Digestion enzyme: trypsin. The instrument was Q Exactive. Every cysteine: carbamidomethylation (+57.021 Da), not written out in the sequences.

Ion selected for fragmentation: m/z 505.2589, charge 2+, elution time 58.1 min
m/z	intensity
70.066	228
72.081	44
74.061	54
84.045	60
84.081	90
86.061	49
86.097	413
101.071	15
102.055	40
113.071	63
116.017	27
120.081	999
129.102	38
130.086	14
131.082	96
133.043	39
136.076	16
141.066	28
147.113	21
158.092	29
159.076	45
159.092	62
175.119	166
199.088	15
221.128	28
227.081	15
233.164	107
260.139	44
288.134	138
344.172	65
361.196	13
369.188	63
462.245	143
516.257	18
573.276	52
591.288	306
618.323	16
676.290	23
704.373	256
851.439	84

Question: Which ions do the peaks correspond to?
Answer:
y1 175.119
y2 361.196
y3 462.245
y4 591.288
y5 704.373
y6 851.439
b2 159.076
y1-NH3 158.092
y2-NH3 344.172
y4-H2O 573.276
b2-H2O 141.066
b3-H2O 288.134
a2 131.082
imm. T 74.061
imm. E-H2O 84.045
imm. L/I 86.097
imm. E 102.055
imm. F 120.081
imm. W 159.092

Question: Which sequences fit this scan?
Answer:
1. GTFLETWR (0.99)

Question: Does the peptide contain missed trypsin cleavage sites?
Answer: It has none.

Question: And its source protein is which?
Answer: Beta-adaptin-like protein B (BETAB-AD, Q9SUS3), residues 791 to 798 (not unique: other genes encoding it, 3).

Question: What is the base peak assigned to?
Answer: The peak at m/z 120.081 belongs to imm. F, i.e. the immonium ion of phenylalanine.